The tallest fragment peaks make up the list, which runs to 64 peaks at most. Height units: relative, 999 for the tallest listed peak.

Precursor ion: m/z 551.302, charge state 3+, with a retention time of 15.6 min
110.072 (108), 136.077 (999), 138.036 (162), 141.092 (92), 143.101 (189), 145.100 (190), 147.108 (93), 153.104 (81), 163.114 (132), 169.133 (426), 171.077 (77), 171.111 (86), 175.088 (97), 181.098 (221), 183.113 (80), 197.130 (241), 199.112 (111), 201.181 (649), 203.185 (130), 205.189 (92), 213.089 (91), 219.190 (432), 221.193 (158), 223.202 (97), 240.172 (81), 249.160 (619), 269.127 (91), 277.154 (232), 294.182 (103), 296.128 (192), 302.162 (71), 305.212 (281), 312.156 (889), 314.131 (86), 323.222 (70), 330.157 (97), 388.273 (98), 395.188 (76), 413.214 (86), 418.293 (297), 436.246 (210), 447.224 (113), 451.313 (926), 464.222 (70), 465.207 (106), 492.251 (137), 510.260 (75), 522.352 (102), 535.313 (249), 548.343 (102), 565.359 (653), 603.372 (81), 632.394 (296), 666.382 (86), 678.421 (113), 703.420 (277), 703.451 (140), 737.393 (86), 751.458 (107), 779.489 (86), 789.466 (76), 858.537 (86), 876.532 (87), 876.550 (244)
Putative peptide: IYSTPVDPTLNK[iTRAQ8plex] [99%]
Chemical formula: C68[13C]7H122N17[15N]O23
Share of listed intensity explained: 43%
Observed mass: 1650.884 Da
Stretches of unproven order: I1-Y2, S3-D7, T9-L10
Annotation:
110.072 108 none
136.077 999 imm(Y)
138.036 162 none
141.092 92 none
143.101 189 none
145.100 190 none
147.108 93 none
153.104 81 none
163.114 132 none
169.133 426 none
171.077 77 none
171.111 86 none
175.088 97 none
181.098 221 none
183.113 80 none
197.130 241 none
199.112 111 none
201.181 649 none
203.185 130 none
205.189 92 none
213.089 91 none
219.190 432 none
221.193 158 none
223.202 97 none
240.172 81 none
249.160 619 a2
269.127 91 none
277.154 232 b2
294.182 103 none
296.128 192 int. DPT-H2O
302.162 71 none
305.212 281 cleaved tag
312.156 889 int. PVD
314.131 86 int. DPT
323.222 70 none
330.157 97 none
388.273 98 none
395.188 76 none
413.214 86 none
418.293 297 none
436.246 210 none
447.224 113 b4-H2O
451.313 926 y1
464.222 70 none
465.207 106 none
492.251 137 none
510.260 75 int. PVDPT
522.352 102 none
535.313 249 none
548.343 102 y2-NH3
565.359 653 y2
603.372 81 none
632.394 296 none
666.382 86 none
678.421 113 none
703.420 277 none
703.451 140 none
737.393 86 none
751.458 107 none
779.489 86 y4
789.466 76 none
858.537 86 y5-H2O
876.532 87 none
876.550 244 y5

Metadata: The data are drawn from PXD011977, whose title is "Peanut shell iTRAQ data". Organism: Arachis hypogaea. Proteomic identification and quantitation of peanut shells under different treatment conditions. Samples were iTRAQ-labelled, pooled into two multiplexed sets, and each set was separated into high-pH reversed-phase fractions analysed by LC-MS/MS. Experimental condition: run type: fraction series; material: shell; extract: high-pH reversed-phase peptide fraction; itraq channels: mixed treatment conditions. Digestion: trypsin. The mass spectrometer used for acquisition was TripleTOF 5600.